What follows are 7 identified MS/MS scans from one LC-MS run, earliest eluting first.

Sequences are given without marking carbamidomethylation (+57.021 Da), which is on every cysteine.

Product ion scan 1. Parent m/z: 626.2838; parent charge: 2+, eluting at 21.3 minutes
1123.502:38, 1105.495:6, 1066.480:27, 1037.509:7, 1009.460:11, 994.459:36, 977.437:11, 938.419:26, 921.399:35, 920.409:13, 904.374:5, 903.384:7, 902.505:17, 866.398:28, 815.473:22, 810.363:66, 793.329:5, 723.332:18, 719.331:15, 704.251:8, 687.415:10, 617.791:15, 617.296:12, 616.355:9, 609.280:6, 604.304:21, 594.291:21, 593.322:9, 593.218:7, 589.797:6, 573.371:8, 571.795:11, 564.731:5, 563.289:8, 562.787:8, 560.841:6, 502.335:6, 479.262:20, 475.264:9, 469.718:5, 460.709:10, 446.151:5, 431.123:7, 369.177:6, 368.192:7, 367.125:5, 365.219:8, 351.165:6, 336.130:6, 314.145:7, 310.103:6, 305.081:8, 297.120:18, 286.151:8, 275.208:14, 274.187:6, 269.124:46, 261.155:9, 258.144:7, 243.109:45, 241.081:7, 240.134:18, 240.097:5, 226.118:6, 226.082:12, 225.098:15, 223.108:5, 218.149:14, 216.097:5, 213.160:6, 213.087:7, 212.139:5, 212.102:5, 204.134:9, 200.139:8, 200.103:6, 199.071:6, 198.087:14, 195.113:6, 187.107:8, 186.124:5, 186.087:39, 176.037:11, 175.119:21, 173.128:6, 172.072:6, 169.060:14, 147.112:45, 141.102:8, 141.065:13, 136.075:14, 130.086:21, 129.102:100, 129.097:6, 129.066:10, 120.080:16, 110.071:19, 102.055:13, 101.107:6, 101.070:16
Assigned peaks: 147.112 y1, 218.149 y2, 365.219 y3, 479.262 y4, 594.291 y5, 723.332 y6, 810.363 y7, 938.419 y8, 469.718 y8(2+), 1009.460 y9, 1066.480 y10, 186.087 b2, 243.109 b3, 314.145 b4, 129.102 y1-H2O, 130.086 y1-NH3, 200.139 y2-H2O, 793.329 y7-NH3, 920.409 y8-H2O, 921.399 y8-NH3, 460.709 y8-H2O(2+), 169.060 b2-NH3, 225.098 b3-H2O, 226.082 b3-NH3, 297.120 b4-NH3, 286.151 a4, 446.151 int SEDN, 101.070 imm. Q, 101.107 imm. K, 102.055 imm. E, 120.080 imm. F
Candidate: ANGAQSEDNFAK
How sure: 0.99
Bond coverage: 10 of 11; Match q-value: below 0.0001

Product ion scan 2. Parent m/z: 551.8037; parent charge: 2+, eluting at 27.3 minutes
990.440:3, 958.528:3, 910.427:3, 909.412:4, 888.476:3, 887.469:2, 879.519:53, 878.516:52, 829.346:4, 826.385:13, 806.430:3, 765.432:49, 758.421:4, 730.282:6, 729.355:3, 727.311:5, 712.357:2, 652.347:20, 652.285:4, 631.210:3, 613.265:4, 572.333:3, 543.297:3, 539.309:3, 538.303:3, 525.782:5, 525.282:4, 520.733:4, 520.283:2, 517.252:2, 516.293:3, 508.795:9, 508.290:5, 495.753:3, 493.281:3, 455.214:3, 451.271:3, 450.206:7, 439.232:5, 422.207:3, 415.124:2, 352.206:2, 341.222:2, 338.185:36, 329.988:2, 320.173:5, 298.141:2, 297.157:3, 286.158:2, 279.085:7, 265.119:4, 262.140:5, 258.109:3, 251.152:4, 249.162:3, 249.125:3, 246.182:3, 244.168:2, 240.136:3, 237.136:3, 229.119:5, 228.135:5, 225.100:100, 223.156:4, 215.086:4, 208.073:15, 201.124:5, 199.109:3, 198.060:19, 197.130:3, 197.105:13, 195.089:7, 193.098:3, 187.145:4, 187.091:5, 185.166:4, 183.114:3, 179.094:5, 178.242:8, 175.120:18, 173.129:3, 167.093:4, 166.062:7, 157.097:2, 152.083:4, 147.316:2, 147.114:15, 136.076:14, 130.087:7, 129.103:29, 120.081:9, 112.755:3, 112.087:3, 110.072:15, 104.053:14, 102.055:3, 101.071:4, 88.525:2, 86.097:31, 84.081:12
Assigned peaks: 175.120 y1, 439.232 y3, 538.303 y4, 652.347 y5, 878.516 y7, 508.290 y8(2+), 225.100 b2, 338.185 b3, 451.271 b4, 765.432 b7, 422.207 y3-NH3, 320.173 b3-H2O, 197.105 a2, 543.297 parent-NH3(2+), 173.129 int VT-CO, 183.114 int VT-H2O, 201.124 int VT, 223.156 int HL-CO, 228.135 int IN, 251.152 int HL, 265.119 int TY, 341.222 int LIN, 86.097 imm. L/I, 110.072 imm. H, 112.087 imm. R-NH3, 136.076 imm. Y, 879.519 y7 M+1
Candidate: SHLINVTYR
How sure: 0.99
Bond coverage: 8 of 8; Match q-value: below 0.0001

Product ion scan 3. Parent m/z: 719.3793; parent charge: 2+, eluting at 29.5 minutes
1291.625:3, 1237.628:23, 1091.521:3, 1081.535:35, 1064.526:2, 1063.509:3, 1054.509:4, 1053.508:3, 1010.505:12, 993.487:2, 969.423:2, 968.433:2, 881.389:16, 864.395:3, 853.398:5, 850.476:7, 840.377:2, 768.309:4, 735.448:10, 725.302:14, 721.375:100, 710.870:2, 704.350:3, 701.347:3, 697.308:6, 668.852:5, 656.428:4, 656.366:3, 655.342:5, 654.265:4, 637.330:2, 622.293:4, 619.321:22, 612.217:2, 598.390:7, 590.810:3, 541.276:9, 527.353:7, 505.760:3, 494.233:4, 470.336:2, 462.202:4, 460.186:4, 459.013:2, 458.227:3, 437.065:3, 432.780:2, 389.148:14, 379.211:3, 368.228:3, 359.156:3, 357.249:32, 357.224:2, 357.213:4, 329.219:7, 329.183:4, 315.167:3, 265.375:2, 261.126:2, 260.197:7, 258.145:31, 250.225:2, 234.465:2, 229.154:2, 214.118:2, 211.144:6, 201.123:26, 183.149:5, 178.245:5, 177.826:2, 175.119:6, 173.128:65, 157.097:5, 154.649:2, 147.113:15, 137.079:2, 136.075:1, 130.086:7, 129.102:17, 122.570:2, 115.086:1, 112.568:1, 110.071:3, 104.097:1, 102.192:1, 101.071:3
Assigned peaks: 147.113 y1, 260.197 y2, 357.249 y3, 470.336 y4, 527.353 y5, 598.390 y6, 735.448 y7, 368.228 y7(2+), 850.476 y8, 1010.505 y9, 505.760 y9(2+), 1081.535 y10, 541.276 y10(2+), 590.810 y11(2+), 1237.628 y12, 619.321 y12(2+), 668.852 y13(2+), 201.123 b2, 258.145 b3, 357.213 b4, 840.377 b8, 968.433 b10, 1291.625 b13, 129.102 y1-H2O, 130.086 y1-NH3, 993.487 y9-NH3, 1064.526 y10-NH3, 1063.509 b11-H2O, 637.330 b13-H2O(2+), 173.128 a2, 329.219 a4, 710.870 parent-NH3(2+), 157.097 int VG, 183.149 int LP-CO, 211.144 int LP, 379.211 int HAGL, 110.071 imm. H
Candidate: TVGVACDHAGLPLK
How sure: 0.99
Bond coverage: 13 of 13; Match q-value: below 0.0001

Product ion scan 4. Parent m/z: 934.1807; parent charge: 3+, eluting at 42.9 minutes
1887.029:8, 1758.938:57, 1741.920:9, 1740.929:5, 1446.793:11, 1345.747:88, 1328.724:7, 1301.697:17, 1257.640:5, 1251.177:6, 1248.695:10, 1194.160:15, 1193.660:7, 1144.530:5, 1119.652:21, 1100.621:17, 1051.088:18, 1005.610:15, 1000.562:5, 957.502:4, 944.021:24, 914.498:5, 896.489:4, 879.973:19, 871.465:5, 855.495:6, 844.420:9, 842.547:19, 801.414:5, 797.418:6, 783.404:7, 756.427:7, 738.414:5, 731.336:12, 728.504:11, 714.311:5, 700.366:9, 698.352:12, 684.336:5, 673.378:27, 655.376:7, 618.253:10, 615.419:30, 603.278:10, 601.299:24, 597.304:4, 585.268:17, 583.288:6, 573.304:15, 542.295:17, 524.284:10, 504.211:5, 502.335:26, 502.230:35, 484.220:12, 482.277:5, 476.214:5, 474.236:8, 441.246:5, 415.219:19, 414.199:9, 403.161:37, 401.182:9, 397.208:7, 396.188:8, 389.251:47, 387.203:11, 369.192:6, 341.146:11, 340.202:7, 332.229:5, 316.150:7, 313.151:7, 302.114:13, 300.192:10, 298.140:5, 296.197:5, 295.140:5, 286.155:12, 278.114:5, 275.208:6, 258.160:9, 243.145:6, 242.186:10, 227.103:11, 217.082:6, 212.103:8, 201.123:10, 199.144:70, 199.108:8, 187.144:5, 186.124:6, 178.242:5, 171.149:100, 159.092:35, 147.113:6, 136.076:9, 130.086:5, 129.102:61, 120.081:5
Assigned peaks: 147.113 y1, 275.208 y2, 332.229 y3, 389.251 y4, 502.335 y5, 615.419 y6, 728.504 y7, 842.547 y8, 1005.610 y9, 1119.652 y10, 1248.695 y11, 1345.747 y12, 673.378 y12(2+), 1446.793 y13, 1758.938 y16, 879.973 y16(2+), 1887.029 y17, 944.021 y17(2+), 1000.562 y18(2+), 1051.088 y19(2+), 1100.621 y20(2+), 1193.660 y21(2+), 1251.177 y22(2+), 1301.697 y23(2+), 199.144 b2, 300.192 b3, 415.219 b4, 601.299 b5, 700.366 b6, 801.414 b7, 914.498 b8, 129.102 y1-H2O, 130.086 y1-NH3, 1328.724 y12-NH3, 1740.929 y16-H2O, 1741.920 y16-NH3, 871.465 y16-NH3(2+), 397.208 b4-H2O, 583.288 b5-H2O, 783.404 b7-H2O, 896.489 b8-H2O, 171.149 a2, 573.304 a5, 186.124 int GK, 199.108 int TP, 201.123 int VT, 212.103 int PN, 217.082 int TD, 227.103 int PE, 242.186 int IK, 243.145 int GGK, 258.160 int WV-CO, 278.114 int NY, 286.155 int WV, 295.140 int PNT-H2O, 298.140 int VTD-H2O, 302.114 int DW, 313.151 int PNT, 316.150 int VTD, 341.146 int PEN, 369.192 int WVT-H2O, 387.203 int WVT, 401.182 int DWV, 403.161 int TDW, 414.199 int PNTT, 441.246 int KPNT, 502.230 int VTDW, 504.211 int PENY, 618.253 int PENYN, 731.336 int PENYNI, 136.076 imm. Y, 159.092 imm. W, 1194.160 y21(2+) M+1
Candidate: VVTDWVTIKPNTTPENYNILIGGKK
How sure: 0.99
Bond coverage: 21 of 24; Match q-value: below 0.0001

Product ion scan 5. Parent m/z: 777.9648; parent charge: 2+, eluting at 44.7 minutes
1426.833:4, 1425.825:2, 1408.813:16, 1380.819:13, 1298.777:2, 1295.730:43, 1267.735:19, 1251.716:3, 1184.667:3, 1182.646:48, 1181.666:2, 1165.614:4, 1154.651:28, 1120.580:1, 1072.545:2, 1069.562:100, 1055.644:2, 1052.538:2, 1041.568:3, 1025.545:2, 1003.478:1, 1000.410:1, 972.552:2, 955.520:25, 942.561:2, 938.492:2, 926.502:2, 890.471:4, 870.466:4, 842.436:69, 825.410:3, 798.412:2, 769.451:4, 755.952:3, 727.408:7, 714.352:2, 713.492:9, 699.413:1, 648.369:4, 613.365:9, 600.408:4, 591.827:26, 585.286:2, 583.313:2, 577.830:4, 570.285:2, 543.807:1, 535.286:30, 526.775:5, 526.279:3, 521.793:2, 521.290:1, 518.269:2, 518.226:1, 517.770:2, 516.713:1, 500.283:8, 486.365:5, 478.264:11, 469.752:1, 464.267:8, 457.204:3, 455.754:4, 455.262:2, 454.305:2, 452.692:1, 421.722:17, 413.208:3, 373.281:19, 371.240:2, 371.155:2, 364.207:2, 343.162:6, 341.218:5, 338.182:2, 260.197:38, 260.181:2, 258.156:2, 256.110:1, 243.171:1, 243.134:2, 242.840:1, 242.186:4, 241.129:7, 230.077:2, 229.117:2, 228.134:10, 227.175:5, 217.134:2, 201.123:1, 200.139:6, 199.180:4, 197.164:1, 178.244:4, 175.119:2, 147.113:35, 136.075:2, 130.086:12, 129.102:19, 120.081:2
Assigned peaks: 147.113 y1, 260.197 y2, 373.281 y3, 486.365 y4, 600.408 y5, 713.492 y6, 942.561 y8, 1055.644 y9, 258.156 b2, 371.240 b3, 500.283 b4, 613.365 b5, 727.408 b6, 364.207 b6(2+), 842.436 b7, 421.722 b7(2+), 955.520 b8, 478.264 b8(2+), 1069.562 b9, 535.286 b9(2+), 1182.646 b10, 591.827 b10(2+), 1295.730 b11, 648.369 b11(2+), 1408.813 b12, 129.102 y1-H2O, 130.086 y1-NH3, 242.186 y2-H2O, 243.171 y2-NH3, 241.129 b2-NH3, 825.410 b7-NH3, 413.208 b7-NH3(2+), 938.492 b8-NH3, 469.752 b8-NH3(2+), 1052.538 b9-NH3, 526.279 b9-H2O(2+), 526.775 b9-NH3(2+), 1165.614 b10-NH3, 583.313 b10-NH3(2+), 699.413 a6, 1041.568 a9, 1154.651 a10, 1267.735 a11, 1380.819 a12, 769.451 parent-NH3(2+), 199.180 int IL-CO, 200.139 int IN-CO, 201.123 int DI-CO, 227.175 int IL, 228.134 int IN, 229.117 int DI, 230.077 int ND, 243.134 int LE, 341.218 int INI, 343.162 int IND, 454.305 int INIL, 457.204 int NDIN
Candidate: TRLEINDINILLK
How sure: 0.99
Bond coverage: 11 of 12; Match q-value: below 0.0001

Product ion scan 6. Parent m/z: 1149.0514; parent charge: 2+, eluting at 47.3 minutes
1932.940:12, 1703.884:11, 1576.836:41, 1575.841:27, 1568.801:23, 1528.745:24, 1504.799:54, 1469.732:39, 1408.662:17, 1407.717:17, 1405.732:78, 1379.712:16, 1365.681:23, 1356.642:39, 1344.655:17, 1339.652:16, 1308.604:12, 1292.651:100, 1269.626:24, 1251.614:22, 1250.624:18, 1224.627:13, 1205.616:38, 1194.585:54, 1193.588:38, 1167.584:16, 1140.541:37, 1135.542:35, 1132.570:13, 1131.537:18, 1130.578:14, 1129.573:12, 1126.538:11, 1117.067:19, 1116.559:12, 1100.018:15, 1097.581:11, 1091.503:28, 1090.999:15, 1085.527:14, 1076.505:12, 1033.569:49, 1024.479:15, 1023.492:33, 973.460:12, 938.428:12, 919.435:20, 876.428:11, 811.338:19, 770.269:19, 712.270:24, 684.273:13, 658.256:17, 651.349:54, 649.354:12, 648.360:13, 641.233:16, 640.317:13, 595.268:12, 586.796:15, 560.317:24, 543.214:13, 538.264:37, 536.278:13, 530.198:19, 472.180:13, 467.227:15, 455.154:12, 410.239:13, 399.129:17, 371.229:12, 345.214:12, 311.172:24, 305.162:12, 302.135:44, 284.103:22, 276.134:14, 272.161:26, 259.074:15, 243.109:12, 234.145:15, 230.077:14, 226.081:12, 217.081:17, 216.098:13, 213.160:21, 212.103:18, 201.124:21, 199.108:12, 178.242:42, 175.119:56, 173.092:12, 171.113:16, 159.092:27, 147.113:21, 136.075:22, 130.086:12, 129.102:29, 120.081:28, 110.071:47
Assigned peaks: 175.119 y1, 467.227 y3, 538.264 y4, 651.349 y5, 1097.581 y9, 1269.626 y11, 1356.642 y12, 1469.732 y13, 1568.801 y14, 530.198 b4, 658.256 b5, 1033.569 y9-CH4SO, 1194.585 y10-H2O, 1205.616 y11-CH4SO, 1251.614 y11-H2O, 1292.651 y12-CH4SO, 1405.732 y13-CH4SO, 1504.799 y14-CH4SO, 1575.841 y15-CH4SO, 284.103 b2-NH3, 399.129 b3-NH3, 641.233 b5-NH3, 712.270 b6-NH3, 811.338 b7-NH3, 1140.541 parent-NH3(2+), 371.229 int AVLS, 472.180 int NDNQ, 136.075 imm. Y, 159.092 imm. W, 1576.836 y15-CH4SO M+1
Candidate: WNDNQAVLSGDSM[Oxidation]LVLAYER
How sure: 0.99
Bond coverage: 11 of 19; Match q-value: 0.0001

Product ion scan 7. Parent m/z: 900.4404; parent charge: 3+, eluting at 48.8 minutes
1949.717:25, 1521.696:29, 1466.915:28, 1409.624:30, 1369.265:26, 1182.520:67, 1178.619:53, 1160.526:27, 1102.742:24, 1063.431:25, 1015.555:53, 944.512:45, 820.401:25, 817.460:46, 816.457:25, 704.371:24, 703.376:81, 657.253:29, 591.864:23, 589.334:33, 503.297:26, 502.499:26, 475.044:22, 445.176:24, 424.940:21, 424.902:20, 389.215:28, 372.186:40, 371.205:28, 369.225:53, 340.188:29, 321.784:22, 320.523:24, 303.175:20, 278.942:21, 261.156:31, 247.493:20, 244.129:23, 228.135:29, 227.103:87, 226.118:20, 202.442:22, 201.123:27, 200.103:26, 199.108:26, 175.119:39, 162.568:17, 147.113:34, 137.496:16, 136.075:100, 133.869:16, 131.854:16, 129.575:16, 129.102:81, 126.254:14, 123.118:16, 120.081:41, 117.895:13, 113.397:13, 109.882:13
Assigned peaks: 147.113 y1, 261.156 y2, 389.215 y3, 589.334 y5, 703.376 y6, 816.457 y7, 944.512 y8, 1015.555 y9, 1178.619 y10, 1182.520 b10, 1521.696 b13, 129.102 y1-H2O, 244.129 y2-NH3, 371.205 y3-H2O, 372.186 y3-NH3, 340.188 int PEI, 445.176 int PSME, 120.081 imm. F, 136.075 imm. Y
Candidate: TKFPSMEETMPEIYAQLNSIQNK
How sure: 0.90
Bond coverage: 10 of 22; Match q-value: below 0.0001

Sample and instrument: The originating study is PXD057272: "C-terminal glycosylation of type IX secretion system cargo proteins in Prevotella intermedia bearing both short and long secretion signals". Sample origin: Prevotella intermedia ATCC 25611 = DSM 20706. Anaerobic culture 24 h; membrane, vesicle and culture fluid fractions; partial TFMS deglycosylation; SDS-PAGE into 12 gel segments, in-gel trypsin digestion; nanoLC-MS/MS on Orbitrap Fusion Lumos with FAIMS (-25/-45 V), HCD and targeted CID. Sample conditions: strain: ATCC 25611; medium: brain-heart infusion and tryptic soy broth with hemin, vitamin K and cysteine; time: 24 h growth. The protein sample was treated with trypsin for digestion. Measured on Orbitrap Fusion Lumos.